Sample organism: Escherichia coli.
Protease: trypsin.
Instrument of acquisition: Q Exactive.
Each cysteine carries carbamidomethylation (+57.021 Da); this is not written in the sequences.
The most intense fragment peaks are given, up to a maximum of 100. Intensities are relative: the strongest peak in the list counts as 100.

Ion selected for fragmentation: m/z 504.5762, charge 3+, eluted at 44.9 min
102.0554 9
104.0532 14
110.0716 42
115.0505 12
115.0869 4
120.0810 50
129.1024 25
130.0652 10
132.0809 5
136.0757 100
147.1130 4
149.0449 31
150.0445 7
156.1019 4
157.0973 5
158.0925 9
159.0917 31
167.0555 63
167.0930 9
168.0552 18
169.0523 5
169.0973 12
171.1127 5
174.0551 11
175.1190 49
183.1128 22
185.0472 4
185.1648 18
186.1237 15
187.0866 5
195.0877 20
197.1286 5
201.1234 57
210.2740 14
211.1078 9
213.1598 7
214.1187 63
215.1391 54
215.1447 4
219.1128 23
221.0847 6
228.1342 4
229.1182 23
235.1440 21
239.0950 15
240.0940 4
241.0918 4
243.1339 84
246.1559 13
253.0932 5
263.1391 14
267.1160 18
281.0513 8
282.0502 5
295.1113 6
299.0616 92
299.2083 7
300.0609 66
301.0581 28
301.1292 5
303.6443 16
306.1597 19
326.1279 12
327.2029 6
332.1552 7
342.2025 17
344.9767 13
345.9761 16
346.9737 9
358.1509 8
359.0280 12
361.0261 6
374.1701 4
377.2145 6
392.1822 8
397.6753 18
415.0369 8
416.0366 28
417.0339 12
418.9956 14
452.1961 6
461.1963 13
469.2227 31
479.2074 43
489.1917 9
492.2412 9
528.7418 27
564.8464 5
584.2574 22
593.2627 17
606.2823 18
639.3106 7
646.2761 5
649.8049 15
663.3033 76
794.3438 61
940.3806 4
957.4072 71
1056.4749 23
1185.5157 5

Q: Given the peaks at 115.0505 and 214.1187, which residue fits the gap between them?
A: The difference is 99.0682, which corresponds to valine (V), residue mass 99.0684.

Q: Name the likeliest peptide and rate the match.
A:
  GGVLEVYMGHYMR (prob. 0.99)

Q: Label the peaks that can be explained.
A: 102.0554 (Imm-E), 104.0532 (Imm-M), 110.0716 (Imm-H), 115.0505 (b_2), 136.0757 (Imm-Y), 158.0925 (y_1-NH3), 175.1190 (y_1), 186.1237 (a_3), 214.1187 (b_3), 299.2083 (a_4), 303.6443 (y_4++), 306.1597 (y_2), 326.1279 (MGH internal), 327.2029 (b_4), 332.1552 (y_5++), 342.2025 (VLE internal), 358.1509 (GHY internal), 374.1701 (EVY-H2O internal), 392.1822 (EVY internal), 397.6753 (y_6++), 452.1961 (y_3-NH3), 469.2227 (y_3), 479.2074 (y_7++), 489.1917 (YMGH internal), 528.7418 (y_8++), 584.2574 (y_9-H2O++), 593.2627 (y_9++), 606.2823 (y_4), 646.2761 (y_5-NH3), 649.8049 (y_10++), 663.3033 (y_5), 794.3438 (y_6), 940.3806 (y_7-NH3), 957.4072 (y_7), 1056.4749 (y_8), 1185.5157 (y_9)

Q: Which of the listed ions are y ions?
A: y1, y2, y3, y4, y5, y6, y7, y8, y9 and y10.